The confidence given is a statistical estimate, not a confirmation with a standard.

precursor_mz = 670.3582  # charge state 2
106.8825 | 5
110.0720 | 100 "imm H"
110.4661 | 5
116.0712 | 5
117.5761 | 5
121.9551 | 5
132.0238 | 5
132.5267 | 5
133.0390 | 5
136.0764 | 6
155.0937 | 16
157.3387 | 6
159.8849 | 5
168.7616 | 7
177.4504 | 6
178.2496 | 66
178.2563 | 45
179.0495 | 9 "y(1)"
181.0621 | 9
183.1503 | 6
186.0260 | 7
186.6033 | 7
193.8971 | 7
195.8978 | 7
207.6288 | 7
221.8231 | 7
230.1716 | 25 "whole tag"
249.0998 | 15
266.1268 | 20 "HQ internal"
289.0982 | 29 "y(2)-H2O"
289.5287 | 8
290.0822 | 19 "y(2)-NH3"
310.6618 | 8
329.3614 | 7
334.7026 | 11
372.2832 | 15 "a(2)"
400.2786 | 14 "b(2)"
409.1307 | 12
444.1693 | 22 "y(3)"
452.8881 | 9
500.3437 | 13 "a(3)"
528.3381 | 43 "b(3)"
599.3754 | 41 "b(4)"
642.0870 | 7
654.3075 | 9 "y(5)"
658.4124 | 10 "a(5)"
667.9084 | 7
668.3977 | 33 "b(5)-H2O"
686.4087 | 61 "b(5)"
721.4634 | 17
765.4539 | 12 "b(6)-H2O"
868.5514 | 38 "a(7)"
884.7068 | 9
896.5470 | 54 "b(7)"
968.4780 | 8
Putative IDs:
  [+229.1629]-GLQASPIHQC[+57.0215] | very high
PTMs: a TMT 6/10/11-plex tag on the N-terminus and carbamidomethylation on C10; Molecular formula: C54[13C]4H95N16[15N]O17S; Calculated mass: 1338.6917 Da; Mass error: +7.6 ppm; Bonds covered: 6 of 9; Precursor neutral mass: 1338.702 Da; Peptide ends: one end was not made by the enzyme

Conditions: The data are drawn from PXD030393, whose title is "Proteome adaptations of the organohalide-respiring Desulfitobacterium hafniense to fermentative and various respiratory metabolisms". Sample from Desulfitobacterium hafniense DCB-2. Conditions of this sample: strain: DCB-2; material: cells; extract: OFF-Gel peptide fraction; fraction: 10. Proteolytic enzyme: trypsin. Recorded with HCD fragmentation (instrument: Orbitrap Fusion Lumos).